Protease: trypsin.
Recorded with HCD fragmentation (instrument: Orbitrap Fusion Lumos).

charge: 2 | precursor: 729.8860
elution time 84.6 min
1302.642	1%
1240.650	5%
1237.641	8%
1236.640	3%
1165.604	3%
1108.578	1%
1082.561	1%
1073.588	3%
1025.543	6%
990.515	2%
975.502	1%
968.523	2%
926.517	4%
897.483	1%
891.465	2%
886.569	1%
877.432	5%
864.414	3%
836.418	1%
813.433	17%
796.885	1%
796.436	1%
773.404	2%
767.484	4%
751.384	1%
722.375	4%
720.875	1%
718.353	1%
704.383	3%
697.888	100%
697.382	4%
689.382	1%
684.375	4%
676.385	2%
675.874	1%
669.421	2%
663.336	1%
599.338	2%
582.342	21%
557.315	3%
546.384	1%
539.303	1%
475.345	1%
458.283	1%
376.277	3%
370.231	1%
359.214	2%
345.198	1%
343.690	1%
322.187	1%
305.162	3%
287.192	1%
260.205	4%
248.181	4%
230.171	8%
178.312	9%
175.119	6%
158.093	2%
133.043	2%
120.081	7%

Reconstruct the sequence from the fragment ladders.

The precursor ion at m/z 729.8860 carries charge 2+, so its neutral mass is 1457.757 Da.

Starting from water plus a proton (19.018), the y series reads from the C-terminus:
y1 175.119: +156.101 = R
y2 322.187: +147.068 = F
y4 582.342: +260.155 = a gap that could be F + L/I
y6 796.436: +214.094 = a gap that could be D + V
y7 897.483: +101.047 = T
y8 968.523: +71.040 = A
y9 1025.543: +57.020 = G
MH+ - last y ion: 433.22 = a gap that could be G + M(+15.99), after taking off the terminal +229.16

b series, N-terminal residue first, counted from a proton (1.007):
b1 287.192: +286.185 = G with the terminal +229.16
b ion 663.336: +376.144 = residues not identified by this step
b ion 877.432: +214.096 = a gap that could be D + V
b ion 990.515: +113.083 = L/I
From the final b ion to the whole peptide (MH+ minus water): 450.24 = residues not identified by this step

The complement of y 1025.543 lies 147.04 from b 287.192: M(+15.99)
The complement of y 322.187 lies 147.07 from b 990.515: F

That gives [TMT6plex]-GM[Oxidation]GAT[214.096 Da]LFFR; these steps do not settle the rest. Each L may be isoleucine.

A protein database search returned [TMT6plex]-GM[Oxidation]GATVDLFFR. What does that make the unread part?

The gap of 214.096 is VD, calculated 214.095.
Calculated mass 1457.754 Da; observed 1457.757 Da.

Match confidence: high
Annotation:
* 697.888 = parent-CH4SO^2+
* 582.342 = y4
* 813.433 = b7-CH4SO
* 230.171 = intact tag
* 120.081 = immonium F
* 175.119 = y1
* 1025.543 = y9
* 877.432 = b7
* 926.517 = b8-CH4SO
* 305.162 = y2-NH3
* 1073.588 = b9-CH4SO
* 990.515 = b8
* 599.338 = b5-CH4SO
* 968.523 = y8
* 158.093 = y1-NH3
* 287.192 = b1
* 1108.578 = y10-CH4SO
* 322.187 = y2
* 720.875 = parent-H2O^2+
* 796.436 = y6
* 663.336 = b5
* 370.231 = b2-CH4SO
* 897.483 = y7